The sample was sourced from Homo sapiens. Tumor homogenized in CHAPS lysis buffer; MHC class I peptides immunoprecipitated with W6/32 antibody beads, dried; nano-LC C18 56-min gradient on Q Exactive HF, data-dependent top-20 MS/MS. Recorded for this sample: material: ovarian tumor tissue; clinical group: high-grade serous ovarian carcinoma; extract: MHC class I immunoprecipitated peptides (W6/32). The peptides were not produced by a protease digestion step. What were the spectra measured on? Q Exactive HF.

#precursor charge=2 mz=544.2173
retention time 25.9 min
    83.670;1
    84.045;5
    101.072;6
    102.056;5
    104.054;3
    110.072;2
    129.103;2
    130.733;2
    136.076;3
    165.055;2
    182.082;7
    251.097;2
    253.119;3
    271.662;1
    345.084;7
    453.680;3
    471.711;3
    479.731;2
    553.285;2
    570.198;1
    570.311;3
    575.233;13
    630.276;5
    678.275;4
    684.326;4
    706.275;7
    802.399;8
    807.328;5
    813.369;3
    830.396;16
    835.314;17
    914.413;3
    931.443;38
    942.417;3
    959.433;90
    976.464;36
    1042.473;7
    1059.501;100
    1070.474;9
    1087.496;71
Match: HQHDGMEAY (high, 90%)
Mods: none | Error: +1.1 ppm | Bond coverage: 4 of 8 | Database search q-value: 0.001 | Protein match: Coagulation factor VIII (F8, P00451) | Position in protein: 334-342 | Measured neutral mass: 1086.420 Da
Fragment ions:
Imm-E-H2O 84.045
Imm-Q 101.072
Imm-E 102.056
Imm-M 104.054
Imm-H 110.072
Imm-Y 136.076
y(1) 182.082
b(4)-NH3^2 251.097
y(2) 253.119
b(8)^2 453.680
b(5) 575.233
a(6) 678.275
b(6) 706.275
b(7) 835.314